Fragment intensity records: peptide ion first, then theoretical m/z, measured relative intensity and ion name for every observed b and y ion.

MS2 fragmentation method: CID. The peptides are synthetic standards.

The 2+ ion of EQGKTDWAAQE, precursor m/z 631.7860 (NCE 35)
* (1115.512,7) (b10)
* (1005.464,48) (y9)
* (987.453,57) (b9)
* (948.442,4) (y8)
* (916.416,30) (b8)
* (845.379,30) (b7)
* (820.347,33) (y7)
* (719.299,17) (y6)
* (659.299,20) (b6)
* (604.273,48) (y5)
* (567.265,11) (y10++)
* (558.259,100) (b10++)
* (544.273,13) (b5)
* (503.235,7) (y9++)
* (494.230,20) (b9++)
* (443.225,4) (b4)
* (418.193,87) (y4)
* (347.156,72) (y3)
* (330.153,24) (b6++)
* (276.119,76) (y2)
* (258.108,67) (b2)

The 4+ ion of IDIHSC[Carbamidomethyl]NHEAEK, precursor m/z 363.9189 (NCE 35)
* (556.233,4) (y9++)
* (489.217,2) (b8++)
* (487.703,8) (y8++)
* (479.261,1) (b4)
* (476.235,2) (y4)
* (447.195,100) (y11+++)
* (436.188,4) (b11+++)
* (408.852,34) (y10+++)
* (371.158,4) (y9+++)
* (369.494,1) (b9+++)
* (347.193,2) (y3)
* (326.480,2) (b8+++)
* (325.471,1) (y8+++)
* (240.134,2) (b4++)
* (229.118,4) (b2)
* (147.113,1) (y1)

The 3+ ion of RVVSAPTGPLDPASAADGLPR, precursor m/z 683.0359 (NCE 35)
* (1279.664,1) (y13)
* (1093.600,34) (b11)
* (1069.527,15) (y11)
* (978.573,8) (b10)
* (954.500,59) (y10)
* (936.994,8) (b20++)
* (896.465,1) (y19++)
* (888.468,100) (b19++)
* (857.448,6) (y9)
* (831.926,15) (b18++)
* (803.415,19) (y17++)
* (786.410,19) (y8)
* (768.436,27) (b8)
* (767.897,3) (y16++)
* (745.902,19) (b16++)
* (711.415,18) (b7)
* (710.383,33) (b15++)
* (699.378,19) (y7)
* (674.865,16) (b14++)
* (668.846,6) (y14++)
* (640.336,16) (y13++)
* (631.349,25) (b13++)
* (628.341,31) (y6)
* (610.367,3) (b6)
* (595.830,6) (b12++)
* (591.809,1) (y12++)
* (557.304,19) (y5)
* (547.304,80) (b11++)
* (535.267,16) (y11++)
* (513.314,32) (b5)
* (489.790,12) (b10++)
* (477.754,67) (y10++)
* (442.277,18) (y4)
* (433.248,7) (b9++)
* (393.709,1) (y8++)
* (385.256,6) (y3)
* (384.722,3) (b8++)
* (355.245,7) (b3)
* (272.172,37) (y2)

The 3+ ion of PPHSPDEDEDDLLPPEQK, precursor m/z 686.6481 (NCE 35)
* (1460.618,2) (b13)
* (1347.534,3) (b12)
* (1119.422,1) (b10)
* (1004.396,1) (b9)
* (956.416,4) (b17++)
* (892.386,4) (b16++)
* (875.353,1) (b8)
* (824.488,1) (y7)
* (779.339,2) (b14++)
* (771.844,1) (y13++)
* (760.326,2) (b7)
* (730.812,100) (b13++)
* (711.404,11) (y6)
* (674.270,27) (b12++)
* (649.809,1) (y11++)
* (631.283,1) (b6)
* (617.728,11) (b11++)
* (598.320,93) (y5)
* (560.215,2) (b10++)
* (516.257,1) (b5)
* (502.701,1) (b9++)
* (501.267,2) (y4)
* (470.261,1) (y8++)
* (356.205,2) (y6++)
* (299.663,4) (y5++)

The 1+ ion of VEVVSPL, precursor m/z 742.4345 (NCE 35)
* (611.340,7) (b6)
* (514.287,100) (b5)
* (427.255,12) (b4)
* (415.255,35) (y4)
* (328.187,13) (b3)
* (316.187,24) (y3)
* (229.118,14) (b2)

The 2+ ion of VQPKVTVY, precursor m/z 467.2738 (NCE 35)
* (752.466,12) (b7)
* (706.413,100) (y6)
* (376.737,3) (b7++)
* (353.710,2) (y6++)
* (228.134,40) (b2)
* (182.081,7) (y1)

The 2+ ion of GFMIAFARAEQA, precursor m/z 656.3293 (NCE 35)
* (1107.562,2) (y10)
* (1094.545,79) (b10)
* (976.521,10) (y9)
* (965.503,26) (b9)
* (894.465,33) (b8)
* (863.437,36) (y8)
* (792.400,44) (y7)
* (738.364,27) (b7)
* (667.327,15) (b6)
* (645.331,14) (y6)
* (627.819,6) (y11++)
* (611.805,100) (b11++)
* (574.294,31) (y5)
* (554.284,9) (y10++)
* (547.776,27) (b10++)
* (520.259,32) (b5)
* (488.764,2) (y9++)
* (483.255,1) (b9++)
* (449.222,14) (b4)
* (447.736,2) (b8++)
* (418.193,10) (y4)
* (347.156,5) (y3)
* (336.138,13) (b3)
* (218.114,13) (y2)

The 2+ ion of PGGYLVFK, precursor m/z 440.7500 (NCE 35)
* (783.440,100) (y7)
* (734.387,15) (b7)
* (726.419,41) (y6)
* (669.397,5) (y5)
* (587.319,30) (b6)
* (506.334,10) (y4)
* (488.250,22) (b5)
* (393.250,11) (y3)
* (392.224,2) (y7++)
* (375.166,10) (b4)
* (363.713,2) (y6++)
* (335.202,1) (y5++)
* (294.181,33) (y2)
* (212.103,4) (b3)
* (155.081,10) (b2)
* (147.113,9) (y1)

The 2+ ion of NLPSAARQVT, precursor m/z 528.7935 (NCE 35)
* (937.521,2) (b9)
* (838.453,3) (b8)
* (829.453,38) (y8)
* (732.400,2) (y7)
* (710.394,4) (b7)
* (645.368,1) (y6)
* (574.331,3) (y5)
* (503.294,3) (y4)
* (483.256,3) (b5)
* (471.772,2) (y9++)
* (469.264,39) (b9++)
* (419.730,3) (b8++)
* (415.230,100) (y8++)
* (412.219,2) (b4)
* (355.701,3) (b7++)
* (325.187,1) (b3)
* (228.134,8) (b2)

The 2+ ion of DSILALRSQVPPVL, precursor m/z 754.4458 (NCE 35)
* (1083.616,100) (b10)
* (1008.620,2) (y9)
* (984.547,3) (b9)
* (895.536,4) (y8)
* (769.457,5) (b7)
* (739.435,3) (y7)
* (696.932,3) (y13++)
* (688.898,75) (b13++)
* (639.364,3) (b12++)
* (613.356,1) (b6)
* (590.838,1) (b11++)
* (542.311,9) (b10++)
* (524.344,3) (y5)
* (425.276,75) (y4)
* (328.223,3) (y3)